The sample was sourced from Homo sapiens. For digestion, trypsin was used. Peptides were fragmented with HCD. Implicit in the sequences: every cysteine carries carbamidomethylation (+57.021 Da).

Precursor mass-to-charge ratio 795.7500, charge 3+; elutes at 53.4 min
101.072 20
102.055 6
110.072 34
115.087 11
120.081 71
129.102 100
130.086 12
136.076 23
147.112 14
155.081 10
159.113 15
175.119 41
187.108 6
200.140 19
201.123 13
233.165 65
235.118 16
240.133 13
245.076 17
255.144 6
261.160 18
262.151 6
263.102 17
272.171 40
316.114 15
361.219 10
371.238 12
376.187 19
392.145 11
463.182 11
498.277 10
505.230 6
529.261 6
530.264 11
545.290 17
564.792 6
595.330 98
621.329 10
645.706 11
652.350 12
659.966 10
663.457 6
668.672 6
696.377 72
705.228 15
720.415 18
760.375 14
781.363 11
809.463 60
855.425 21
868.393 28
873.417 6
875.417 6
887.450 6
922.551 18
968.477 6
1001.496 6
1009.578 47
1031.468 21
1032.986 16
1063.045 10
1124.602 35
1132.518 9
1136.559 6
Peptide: IFDEAKTAQEKDSLITPHVSR (99%)
PTMs: none; Theoretical neutral mass: 2384.2336 Da; Mass error: -2.3 ppm; Explained intensity: 60%; Order taken from the database: I1-F2, A5-K11
Fragment assignments:
* 595.330 = y5
* 696.377 = y6
* 120.081 = F immonium
* 233.165 = a2
* 809.463 = y7
* 1009.578 = y9
* 175.119 = y1
* 1124.602 = y10
* 110.072 = H immonium
* 101.072 = Q immonium
* 200.140 = AK internal
* 376.187 = b3
* 261.160 = b2
* 922.551 = y8
* 245.076 = DE internal
* 263.102 = FD internal
* 235.118 = PH internal
* 316.114 = DEA internal
* 159.113 = VS-CO internal
* 201.123 = SL internal
* 463.182 = FDEA internal
* 392.145 = FDE internal
* 1063.045 = y19^2+
* 361.219 = y3
* 498.277 = y4
* 262.151 = y2
* 187.108 = VS internal
* 887.450 = b16-NH3^2+
* 505.230 = b4
* 102.055 = E immonium